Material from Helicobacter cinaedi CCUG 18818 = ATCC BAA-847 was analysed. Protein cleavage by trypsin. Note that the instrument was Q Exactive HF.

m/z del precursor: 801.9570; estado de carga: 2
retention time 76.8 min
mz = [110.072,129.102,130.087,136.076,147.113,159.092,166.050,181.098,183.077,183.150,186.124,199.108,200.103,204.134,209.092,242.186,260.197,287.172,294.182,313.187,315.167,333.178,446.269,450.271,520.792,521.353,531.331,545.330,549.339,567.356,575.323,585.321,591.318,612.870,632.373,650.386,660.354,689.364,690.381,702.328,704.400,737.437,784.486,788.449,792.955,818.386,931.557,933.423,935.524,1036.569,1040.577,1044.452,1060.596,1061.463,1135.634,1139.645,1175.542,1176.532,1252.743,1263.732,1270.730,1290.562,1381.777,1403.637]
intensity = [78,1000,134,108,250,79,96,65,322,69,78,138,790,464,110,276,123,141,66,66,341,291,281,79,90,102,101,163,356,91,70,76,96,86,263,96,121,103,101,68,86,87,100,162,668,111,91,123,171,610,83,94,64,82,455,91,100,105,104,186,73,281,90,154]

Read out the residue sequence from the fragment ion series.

The neutral mass calculated from the precursor m/z 801.9570 and charge 2+ is 1601.899 Da.

y series, read from the C-terminus, beginning at water plus a proton (19.018):
y1 147.113: +128.095 = K
y2 204.134: +57.021 = G
y3 333.178: +129.044 = E
y4 446.269: +113.091 = L/I
y5 545.330: +99.061 = V
y6 660.354: +115.024 = D
y7 788.449: +128.095 = K
y8 935.524: +147.075 = F
y9 1036.569: +101.045 = T
y10 1135.634: +99.065 = V
y11 1263.732: +128.098 = K
Taking the last y ion from MH+ leaves 339.17 = a gap, left open

Reading from the N-terminal end, the b series starts at a proton (1.007):
b ion 567.356: +566.349 = a gap, left open
b ion 1270.730: +703.374 = a gap, left open
Taking water and the last b ion from MH+ leaves 314.17 = perhaps K + W (order unknown)

Partial sequence: (339.17 Da)KVTFKDVLEGK. Any L could be I.

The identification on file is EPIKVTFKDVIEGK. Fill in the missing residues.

339.17: EPI, 339.179 by calculation
Whole peptide: calculated 1601.903 Da, measured 1601.899.

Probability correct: 0.99
Marked peaks:
y1	147.113
y2	204.134
y3	333.178
y4	446.269
y5	545.330
y6	660.354
y7	788.449
y8	935.524
y9	1036.569
y10	1135.634
y11	1263.732
y11++	632.373
y13++	737.437
b5	567.356
b11	1270.730
y1-H2O	129.102
y1-NH3	130.087
y2-H2O	186.124
y3-H2O	315.167
b2-H2O	209.092
b4-H2O	450.271
b5-H2O	549.339
b6-H2O	650.386
b9-H2O	1040.577
b9-H2O++	520.792
b10-H2O	1139.645
b11-H2O	1252.743
b12-H2O	1381.777
a2	199.108
p-H2O++	792.955
IK internal	242.186